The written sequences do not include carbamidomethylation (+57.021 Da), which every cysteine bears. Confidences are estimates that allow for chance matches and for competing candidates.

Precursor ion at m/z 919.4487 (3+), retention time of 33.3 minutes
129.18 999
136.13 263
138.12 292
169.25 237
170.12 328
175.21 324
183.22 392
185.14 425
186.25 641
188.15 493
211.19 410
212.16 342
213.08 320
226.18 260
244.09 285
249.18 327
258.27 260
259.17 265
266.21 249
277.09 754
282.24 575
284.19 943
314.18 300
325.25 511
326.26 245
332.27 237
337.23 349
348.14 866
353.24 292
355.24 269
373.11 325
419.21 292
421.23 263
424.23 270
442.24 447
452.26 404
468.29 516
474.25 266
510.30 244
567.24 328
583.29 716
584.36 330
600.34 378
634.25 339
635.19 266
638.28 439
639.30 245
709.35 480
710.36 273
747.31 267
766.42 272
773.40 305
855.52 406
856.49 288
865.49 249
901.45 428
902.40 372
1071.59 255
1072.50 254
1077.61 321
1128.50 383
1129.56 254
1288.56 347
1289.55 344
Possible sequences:
1. M[+15.9949]EAAGKPTDKPNLVCGPVQICW[+3.9949]HK - about even
Measured neutral mass: 2755.324 Da
Annotated peaks:
y1-H2O	129.18
y2	284.19
b3	348.14
b2	277.09
y9	1128.50
y10	1288.56
y10 isotope	1289.55
y4	634.25
a2	249.18
b4	419.21
y5	747.31
y3	474.25
b2-H2O	259.17
y8	1071.59
y9 isotope	1129.56
y2-H2O	266.21

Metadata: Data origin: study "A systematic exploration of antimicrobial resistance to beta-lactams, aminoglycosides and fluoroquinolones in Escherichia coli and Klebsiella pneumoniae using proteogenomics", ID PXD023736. Origin (species): Escherichia coli. Recorded for this sample: material: cell pellet; medium: Mueller-Hinton II broth; time: overnight culture. The digesting enzyme was trypsin. Acquisition: HCD on Orbitrap Fusion Lumos. Fragment m/z values are accurate only to about 0.5.